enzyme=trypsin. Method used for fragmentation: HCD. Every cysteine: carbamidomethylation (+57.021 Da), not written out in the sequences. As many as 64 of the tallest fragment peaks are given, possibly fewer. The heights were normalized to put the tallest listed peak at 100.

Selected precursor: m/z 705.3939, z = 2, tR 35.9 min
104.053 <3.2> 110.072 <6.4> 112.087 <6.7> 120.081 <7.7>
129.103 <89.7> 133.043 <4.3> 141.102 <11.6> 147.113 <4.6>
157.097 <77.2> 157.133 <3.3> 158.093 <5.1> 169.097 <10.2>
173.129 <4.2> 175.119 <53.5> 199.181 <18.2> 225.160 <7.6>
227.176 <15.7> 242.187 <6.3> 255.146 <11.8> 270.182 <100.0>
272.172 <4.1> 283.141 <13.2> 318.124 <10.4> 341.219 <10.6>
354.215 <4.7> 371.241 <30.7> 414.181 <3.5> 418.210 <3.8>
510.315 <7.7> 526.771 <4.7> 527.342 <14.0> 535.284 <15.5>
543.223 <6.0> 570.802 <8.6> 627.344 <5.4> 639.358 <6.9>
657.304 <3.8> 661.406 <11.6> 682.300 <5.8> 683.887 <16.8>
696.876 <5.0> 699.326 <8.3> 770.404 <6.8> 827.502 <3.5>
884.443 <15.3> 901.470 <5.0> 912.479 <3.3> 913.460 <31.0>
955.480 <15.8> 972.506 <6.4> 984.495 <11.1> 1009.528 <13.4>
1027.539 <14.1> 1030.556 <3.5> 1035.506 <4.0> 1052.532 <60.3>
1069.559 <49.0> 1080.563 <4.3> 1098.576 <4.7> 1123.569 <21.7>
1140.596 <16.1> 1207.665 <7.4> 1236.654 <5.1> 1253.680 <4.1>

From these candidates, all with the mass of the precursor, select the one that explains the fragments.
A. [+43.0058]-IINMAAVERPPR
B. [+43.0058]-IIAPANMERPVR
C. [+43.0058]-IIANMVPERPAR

B: [+43.0058]-IIAPANMERPVR.

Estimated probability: 99%
Peak assignments: 270.182 is b2, 129.103 is a1, 157.097 is b1, 1052.532 is y9-17, 175.119 is y1, 1069.559 is y9, 371.241 is y3, 1123.569 is y10-17, 1140.596 is y10, 955.480 is y8-17, 535.284 is y9^2, 884.443 is y7-17, 527.342 is y4, 283.141 is PAN internal, 141.102 is AP-28 internal, 341.219 is b3, 169.097 is AP internal, 570.802 is y10^2, 699.326 is PANMER internal, 510.315 is y4-17, 639.358 is y5-17, 770.404 is y6-17, 112.087 is R-17 immonium, 972.506 is y8, 242.187 is a2, 543.223 is PANME internal, 627.344 is y11^2, 158.093 is y1-17, 1236.654 is y11-17, 901.470 is y7, 696.876 is p-17^2, 354.215 is y3-17, 526.771 is y9-17^2, 1253.680 is y11, 414.181 is PANM internal, 104.053 is M immonium